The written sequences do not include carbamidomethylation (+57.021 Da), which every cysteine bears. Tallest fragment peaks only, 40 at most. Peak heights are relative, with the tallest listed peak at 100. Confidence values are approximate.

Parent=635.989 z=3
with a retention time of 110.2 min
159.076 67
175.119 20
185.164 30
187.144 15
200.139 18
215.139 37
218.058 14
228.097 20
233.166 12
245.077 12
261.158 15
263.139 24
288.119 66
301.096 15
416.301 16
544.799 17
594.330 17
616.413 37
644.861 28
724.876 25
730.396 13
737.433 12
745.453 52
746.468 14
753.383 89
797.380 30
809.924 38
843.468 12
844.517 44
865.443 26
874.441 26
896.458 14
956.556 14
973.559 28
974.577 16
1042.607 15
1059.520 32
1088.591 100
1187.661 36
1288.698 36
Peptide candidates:
1) SAELGCTVDEVESLIKR (prob. 99%)
Molecular formula: C79H136N22O30S; Calculated mass: 1904.9513 Da; Bond coverage: 13 of 16; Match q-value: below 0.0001; From protein: Spectrin beta chain, non-erythrocytic 2 (SPTBN2, O15020); Position in protein: 2038-2054; Species: Homo sapiens; Observed mass: 1904.945 Da
Peak annotations: 175.119 -> y1, 416.301 -> y3, 616.413 -> y5, 745.453 -> y6, 844.517 -> y7, 973.559 -> y8, 1088.591 -> y9, 544.799 -> y9++, 1187.661 -> y10, 594.330 -> y10++, 1288.698 -> y11, 644.861 -> y11++, 724.876 -> y12++, 753.383 -> y13++, 809.924 -> y14++, 874.441 -> y15++, 159.076 -> b2, 288.119 -> b3, 200.139 -> y3-NH3++, 865.443 -> y15-H2O++, 218.058 -> internal GC, 245.077 -> internal DE

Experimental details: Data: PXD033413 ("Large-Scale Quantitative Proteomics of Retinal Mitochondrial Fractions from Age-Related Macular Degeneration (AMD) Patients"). Organism(s): Homo sapiens. Experimental condition: material: retinal pigment epithelium, organelle-enriched fraction; clinical group: early AMD (Minnesota Grading System stage 2). Digest: trypsin. Instrument for these spectra: Orbitrap Fusion Lumos.